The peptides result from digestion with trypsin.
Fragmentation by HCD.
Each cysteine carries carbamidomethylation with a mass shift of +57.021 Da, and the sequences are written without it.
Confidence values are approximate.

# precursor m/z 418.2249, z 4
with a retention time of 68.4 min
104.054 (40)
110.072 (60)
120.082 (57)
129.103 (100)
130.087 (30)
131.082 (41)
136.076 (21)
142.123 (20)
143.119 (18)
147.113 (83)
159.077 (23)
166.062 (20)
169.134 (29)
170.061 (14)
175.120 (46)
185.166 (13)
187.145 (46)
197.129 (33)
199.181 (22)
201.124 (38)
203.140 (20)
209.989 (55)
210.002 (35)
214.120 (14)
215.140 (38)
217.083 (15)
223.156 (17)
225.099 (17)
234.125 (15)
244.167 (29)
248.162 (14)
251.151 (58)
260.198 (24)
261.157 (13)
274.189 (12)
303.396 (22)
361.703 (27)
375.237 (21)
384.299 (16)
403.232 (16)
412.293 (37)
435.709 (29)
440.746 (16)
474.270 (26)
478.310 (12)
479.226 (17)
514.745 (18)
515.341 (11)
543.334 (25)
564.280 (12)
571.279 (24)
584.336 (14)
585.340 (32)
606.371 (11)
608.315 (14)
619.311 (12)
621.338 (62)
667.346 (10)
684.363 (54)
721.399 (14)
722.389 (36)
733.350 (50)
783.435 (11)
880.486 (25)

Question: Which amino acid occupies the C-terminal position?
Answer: Residue: arginine (R).

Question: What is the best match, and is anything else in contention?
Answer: KIGIMVASHNEDTVR 99%

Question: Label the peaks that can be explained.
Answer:
| m/z | ion |
|---|---|
| 104.054 | imm. M |
| 110.072 | imm. H |
| 175.120 | y1 |
| 274.189 | y2 |
| 375.237 | y3 |
| 384.299 | a4 |
| 412.293 | b4 |
| 435.709 | y7^2 |
| 479.226 | y8^2 |
| 514.745 | y9^2 |
| 515.341 | a5 |
| 543.334 | b5 |
| 564.280 | y10^2 |
| 619.311 | y5 |
| 733.350 | y6 |
Probably co-isolated: LTFAAANK [z=2] - y1 147.113, b2 215.140, y2 261.157, y4 403.232, y5 474.270, y6 621.338, y7 722.389